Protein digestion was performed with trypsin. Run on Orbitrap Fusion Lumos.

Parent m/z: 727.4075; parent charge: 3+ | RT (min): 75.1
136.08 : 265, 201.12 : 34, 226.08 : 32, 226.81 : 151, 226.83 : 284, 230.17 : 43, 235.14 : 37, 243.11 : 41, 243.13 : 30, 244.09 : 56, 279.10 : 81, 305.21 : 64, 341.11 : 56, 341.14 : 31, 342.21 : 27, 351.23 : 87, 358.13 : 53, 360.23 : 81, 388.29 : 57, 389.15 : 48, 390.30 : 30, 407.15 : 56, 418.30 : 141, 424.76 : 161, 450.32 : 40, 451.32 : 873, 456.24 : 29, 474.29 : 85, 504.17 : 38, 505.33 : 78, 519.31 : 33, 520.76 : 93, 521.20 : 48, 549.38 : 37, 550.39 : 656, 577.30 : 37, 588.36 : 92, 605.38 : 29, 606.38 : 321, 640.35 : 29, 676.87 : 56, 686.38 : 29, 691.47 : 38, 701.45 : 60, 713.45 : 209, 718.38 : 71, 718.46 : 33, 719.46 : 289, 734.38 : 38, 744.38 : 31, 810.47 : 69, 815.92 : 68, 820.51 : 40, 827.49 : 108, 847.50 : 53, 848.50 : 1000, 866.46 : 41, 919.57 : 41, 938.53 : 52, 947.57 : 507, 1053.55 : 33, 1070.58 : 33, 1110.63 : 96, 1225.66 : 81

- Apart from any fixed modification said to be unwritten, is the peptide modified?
  Reportable modification: yes; a TMTpro tag on the N-terminus and a TMTpro tag on K13.

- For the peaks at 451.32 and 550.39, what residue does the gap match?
  Observed 99.07, residue mass 99.07, matched to valine (V).

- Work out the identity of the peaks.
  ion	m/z
Y immonium	136.08
internal QN	243.11
internal IE	243.13
internal DQ	244.09
internal YD	279.10
cleaved tag	305.21
internal DQN	358.13
a1	390.30
internal YDQ	407.15
b1	418.30
y1	451.32
b2	505.33
internal YDQN	521.20
y2	550.39
b3-H2O	588.36
b3	606.38
a4	691.47
b4-H2O	701.45
y3	713.45
b4	719.46
y4-NH3	810.47
a5	820.51
y4	827.49
b5	848.50
a6	919.57
y5-NH3	938.53
b6	947.57
y6-NH3	1053.55
y6	1070.58
b7	1110.63
b8	1225.66

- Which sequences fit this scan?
  [+304.2071]-ISTIEVYDQNYVK[+304.2071] [0.99]

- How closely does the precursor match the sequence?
  Expected m/z 727.4080; deviation -0.7 ppm.

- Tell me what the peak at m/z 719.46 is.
  m/z 719.46 is b4: the first 4 residues (ISTI), charge 1+.